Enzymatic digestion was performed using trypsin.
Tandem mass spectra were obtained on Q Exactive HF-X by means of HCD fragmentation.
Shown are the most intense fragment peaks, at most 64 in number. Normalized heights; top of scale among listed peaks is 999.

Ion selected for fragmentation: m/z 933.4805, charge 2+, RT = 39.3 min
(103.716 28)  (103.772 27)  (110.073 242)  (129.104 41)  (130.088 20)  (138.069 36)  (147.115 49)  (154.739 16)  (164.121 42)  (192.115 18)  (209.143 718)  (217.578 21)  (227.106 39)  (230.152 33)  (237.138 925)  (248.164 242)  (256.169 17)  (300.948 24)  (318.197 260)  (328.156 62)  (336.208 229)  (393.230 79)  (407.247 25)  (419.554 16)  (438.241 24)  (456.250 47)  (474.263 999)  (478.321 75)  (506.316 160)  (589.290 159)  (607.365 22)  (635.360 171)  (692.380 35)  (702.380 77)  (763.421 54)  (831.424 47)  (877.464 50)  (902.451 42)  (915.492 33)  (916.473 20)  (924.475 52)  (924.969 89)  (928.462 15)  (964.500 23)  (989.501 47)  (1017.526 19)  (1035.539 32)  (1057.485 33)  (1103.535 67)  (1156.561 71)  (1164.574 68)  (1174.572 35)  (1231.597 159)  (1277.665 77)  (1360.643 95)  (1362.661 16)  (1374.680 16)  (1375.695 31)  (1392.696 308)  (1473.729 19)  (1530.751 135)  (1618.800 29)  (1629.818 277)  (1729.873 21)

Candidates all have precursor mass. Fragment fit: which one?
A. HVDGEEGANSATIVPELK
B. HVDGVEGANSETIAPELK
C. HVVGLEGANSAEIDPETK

Answer: C, HVVGLEGANSAEIDPETK. Matched b and y ions by option: 3 for A, 3 for B and 27 for C.

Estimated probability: 99%
Peak labels: y4 (474.263), b2 (237.138), a2 (209.143), b14 (1392.696), y16 (1629.818), b3-18 (318.197), imm H (110.073), y2 (248.164), b3 (336.208), b6 (635.360), b5 (506.316), y5 (589.290), y12 (1231.597), y15 (1530.751), y13 (1360.643), precursor-17^2 (924.969), b4 (393.230), b13 (1277.665), y6 (702.380), a5 (478.321), y11-18 (1156.561), b12 (1164.574), y10 (1103.535), int(PET) (328.156), b8 (763.421), precursor-18^2 (924.475), b9 (877.464), y1 (147.115), y4-18 (456.250), y7 (831.424), y9 (989.501), y1-18 (129.104), int(PE) (227.106), b7 (692.380), y11 (1174.572), y2-18 (230.152), b11 (1035.539), b16 (1618.800), b10 (964.500), a6 (607.365), y1-17 (130.088), y14 (1473.729), b11-18 (1017.526), int(VVG) (256.169), b14-18 (1374.680)